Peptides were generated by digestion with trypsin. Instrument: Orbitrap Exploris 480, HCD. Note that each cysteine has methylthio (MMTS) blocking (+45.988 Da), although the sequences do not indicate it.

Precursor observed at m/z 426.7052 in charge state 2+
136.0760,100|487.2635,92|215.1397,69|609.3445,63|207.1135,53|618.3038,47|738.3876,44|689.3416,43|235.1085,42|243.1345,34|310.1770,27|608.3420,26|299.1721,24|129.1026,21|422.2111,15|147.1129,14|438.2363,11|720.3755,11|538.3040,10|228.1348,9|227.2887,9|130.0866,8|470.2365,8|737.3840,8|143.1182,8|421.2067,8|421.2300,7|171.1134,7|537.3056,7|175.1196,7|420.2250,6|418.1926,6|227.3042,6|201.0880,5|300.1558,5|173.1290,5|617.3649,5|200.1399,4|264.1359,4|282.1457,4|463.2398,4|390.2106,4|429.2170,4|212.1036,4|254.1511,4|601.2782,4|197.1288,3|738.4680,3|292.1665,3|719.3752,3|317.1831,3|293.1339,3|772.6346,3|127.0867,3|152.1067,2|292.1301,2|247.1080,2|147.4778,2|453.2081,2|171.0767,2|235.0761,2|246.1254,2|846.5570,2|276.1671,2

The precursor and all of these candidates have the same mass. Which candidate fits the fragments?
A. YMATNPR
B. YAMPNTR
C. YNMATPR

B = YAMPNTR.

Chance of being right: 0.99
Marked peaks: 136.0760: immonium Y, 487.2635: y4, 207.1135: a2, 618.3038: y5, 689.3416: y6, 235.1085: b2, 470.2365: y4-NH3, 175.1196: y1, 418.1926: precursor-NH3(2+), 390.2106: y3, 212.1036: PN internal, 601.2782: y5-NH3, 276.1671: y2